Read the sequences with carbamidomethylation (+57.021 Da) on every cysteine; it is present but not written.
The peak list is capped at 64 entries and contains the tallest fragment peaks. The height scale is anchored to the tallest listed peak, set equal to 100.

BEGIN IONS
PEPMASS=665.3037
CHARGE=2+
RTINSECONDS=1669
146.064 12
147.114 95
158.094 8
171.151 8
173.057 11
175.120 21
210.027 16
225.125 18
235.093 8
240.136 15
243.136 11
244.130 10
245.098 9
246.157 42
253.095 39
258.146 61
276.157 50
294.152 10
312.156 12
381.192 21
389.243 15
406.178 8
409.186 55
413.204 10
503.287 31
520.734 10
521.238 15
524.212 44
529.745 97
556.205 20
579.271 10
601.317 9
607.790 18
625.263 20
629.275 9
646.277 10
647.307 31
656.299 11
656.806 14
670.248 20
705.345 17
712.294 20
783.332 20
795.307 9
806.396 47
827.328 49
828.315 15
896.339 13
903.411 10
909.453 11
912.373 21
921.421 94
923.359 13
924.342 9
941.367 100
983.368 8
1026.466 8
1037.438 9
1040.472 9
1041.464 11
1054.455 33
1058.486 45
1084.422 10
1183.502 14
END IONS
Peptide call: DGVHDTSDNLEK (confidence 0.99)
Formula: C53H84N16O24
Calculated monoisotopic mass: 1328.5844 Da
Share of listed intensity explained: 73%
Bonds covered: 11 of 11
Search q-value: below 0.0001
Source protein: Inositol-3-phosphate synthase (101745369, A0A8R1WFZ9)
Protein positions: 239-250
Measured neutral mass: 1328.593 Da
What each peak is:
mz,ion
147.11,y1
173.06,b2
225.13,int LE-H2O
243.14,int LE
244.13,a3
253.10,int HD
258.15,y2-H2O
276.16,y2
381.19,a4
389.24,y3
409.19,b4
503.29,y4
520.73,y9-H2O 2+
521.24,y9-NH3 2+
524.21,b5
529.75,y9 2+
607.79,y11 2+
625.26,b6
656.30,precursor-H2O 2+
656.81,precursor-H2O 2+ isotope
705.35,y6
712.29,b7
806.40,y7
827.33,b8
903.41,y8-H2O
921.42,y8
923.36,b9-H2O
924.34,b9-NH3
941.37,b9
1040.47,y9-H2O
1041.46,y9-NH3
1054.46,b10
1058.49,y9
1183.50,b11

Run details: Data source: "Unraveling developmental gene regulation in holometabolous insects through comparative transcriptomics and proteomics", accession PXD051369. The sample was obtained from Bombyx mori. Experimental condition: material: whole animal; time: egg, freshly laid (white); stage: egg. Proteins were cut into peptides with trypsin. Recorded with HCD fragmentation (instrument: Orbitrap Exploris 480).